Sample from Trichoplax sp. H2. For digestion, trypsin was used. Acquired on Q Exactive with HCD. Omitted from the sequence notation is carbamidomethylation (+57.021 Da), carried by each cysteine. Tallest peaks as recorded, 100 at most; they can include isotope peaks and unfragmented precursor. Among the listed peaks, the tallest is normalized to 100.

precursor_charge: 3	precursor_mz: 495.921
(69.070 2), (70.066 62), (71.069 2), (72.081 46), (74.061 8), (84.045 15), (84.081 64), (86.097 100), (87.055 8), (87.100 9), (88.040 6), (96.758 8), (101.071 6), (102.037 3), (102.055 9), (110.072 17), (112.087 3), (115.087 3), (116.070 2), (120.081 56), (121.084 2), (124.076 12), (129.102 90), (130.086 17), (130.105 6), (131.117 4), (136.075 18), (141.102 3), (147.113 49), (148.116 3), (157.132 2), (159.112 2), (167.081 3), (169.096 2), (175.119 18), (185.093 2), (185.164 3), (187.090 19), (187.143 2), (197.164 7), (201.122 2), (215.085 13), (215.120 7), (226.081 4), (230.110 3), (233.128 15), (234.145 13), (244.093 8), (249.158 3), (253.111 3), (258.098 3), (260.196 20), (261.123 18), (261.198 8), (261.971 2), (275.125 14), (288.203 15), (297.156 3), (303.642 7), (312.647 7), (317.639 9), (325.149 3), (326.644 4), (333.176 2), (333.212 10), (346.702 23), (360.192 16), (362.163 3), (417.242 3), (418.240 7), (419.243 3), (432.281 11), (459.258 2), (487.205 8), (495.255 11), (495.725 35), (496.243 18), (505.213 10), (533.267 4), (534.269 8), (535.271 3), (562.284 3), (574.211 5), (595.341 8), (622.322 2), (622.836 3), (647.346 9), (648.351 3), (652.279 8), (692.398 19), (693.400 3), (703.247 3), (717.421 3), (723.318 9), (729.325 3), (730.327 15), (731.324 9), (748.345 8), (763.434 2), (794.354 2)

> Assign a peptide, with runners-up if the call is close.
HHETFAAPYVVSK
Confidence in the match: firm, 99%

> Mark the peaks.
147.113: y1, 74.061: y1^2+, 234.145: y2, 333.212: y3, 432.281: y4, 595.341: y5, 692.398: y6, 346.702: y6^2+, 763.434: y7, 275.125: b2, 505.213: b4, 253.111: b4^2+, 652.279: b5, 326.644: b5^2+, 723.318: b6, 362.163: b6^2+, 794.354: b7, 129.102: y1-18, 130.086: y1-17, 487.205: b4-18, 317.639: b5-18^2+, 360.192: internal PYV, 459.258: internal PYVV, 70.066: immonium P, 72.081: immonium V, 84.045: immonium E-18, 84.081: immonium K-17, 102.055: immonium E, 110.072: immonium H, 120.081: immonium F, 136.075: immonium Y, 71.069: immonium P iso1, 121.084: immonium F iso1, 130.105: y1-18 iso1, 148.116: y1 iso1, 693.400: y6 iso1

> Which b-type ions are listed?
b2, b4, b5, b6 and b7.

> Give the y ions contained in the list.
y1, y2, y3, y4, y5, y6 and y7.

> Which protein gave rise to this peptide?
Uncharacterized protein (TRIADDRAFT_54855, B3RT66, Trichoplax adhaerens), residues 169 to 181.

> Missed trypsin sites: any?
None present.